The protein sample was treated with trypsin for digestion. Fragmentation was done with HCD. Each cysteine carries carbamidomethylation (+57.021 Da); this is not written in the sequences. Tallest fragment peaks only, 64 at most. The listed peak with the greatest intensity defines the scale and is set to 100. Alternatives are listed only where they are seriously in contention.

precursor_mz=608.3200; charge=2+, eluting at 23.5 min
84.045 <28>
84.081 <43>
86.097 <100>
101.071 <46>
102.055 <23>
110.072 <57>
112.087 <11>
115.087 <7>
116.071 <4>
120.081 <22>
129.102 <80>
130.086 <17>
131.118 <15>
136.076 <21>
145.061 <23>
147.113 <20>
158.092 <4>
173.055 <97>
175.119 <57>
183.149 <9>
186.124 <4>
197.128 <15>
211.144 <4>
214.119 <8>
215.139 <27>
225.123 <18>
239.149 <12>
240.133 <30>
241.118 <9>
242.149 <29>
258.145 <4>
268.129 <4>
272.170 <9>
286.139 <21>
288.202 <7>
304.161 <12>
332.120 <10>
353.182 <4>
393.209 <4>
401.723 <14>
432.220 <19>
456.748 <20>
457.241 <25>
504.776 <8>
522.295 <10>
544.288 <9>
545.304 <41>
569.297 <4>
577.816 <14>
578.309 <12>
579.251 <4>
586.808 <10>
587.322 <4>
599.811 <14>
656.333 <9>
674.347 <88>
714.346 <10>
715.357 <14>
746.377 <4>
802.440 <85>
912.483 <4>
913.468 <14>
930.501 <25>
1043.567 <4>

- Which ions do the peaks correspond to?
  y1 = 175.119 | y2 = 304.161 | y3 = 432.220 | y4 = 545.304 | y5 = 674.347 | y6 = 802.440 | y6^2+ = 401.723 | y7 = 930.501 | y8^2+ = 522.295 | b1 = 173.055 | b2 = 286.139 | b7 = 912.483 | y1-NH3 = 158.092 | y5-H2O = 656.333 | y6-NH3^2+ = 393.209 | y7-NH3 = 913.468 | y7-NH3^2+ = 457.241 | b2-H2O = 268.129 | a1 = 145.061 | a2 = 258.145 | p-NH3^2+ = 599.811 | int(LQ) = 242.149 | imm. E-H2O = 84.045 | imm. K-NH3 = 84.081 | imm. L/I = 86.097 | imm. Q = 101.071 | imm. E = 102.055 | imm. R-NH3 = 112.087

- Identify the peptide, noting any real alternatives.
  [Carbamyl]-ELQKELQER (high)

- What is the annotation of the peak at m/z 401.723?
  It is y6^2+ at m/z 401.723: the last 6 residues (KELQER), charge 2+.

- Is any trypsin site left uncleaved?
  Total missed: 1 (after K4).

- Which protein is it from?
  eIF5-mimic protein 1 (BZW2, Q9Y6E2), residues 257 to 265.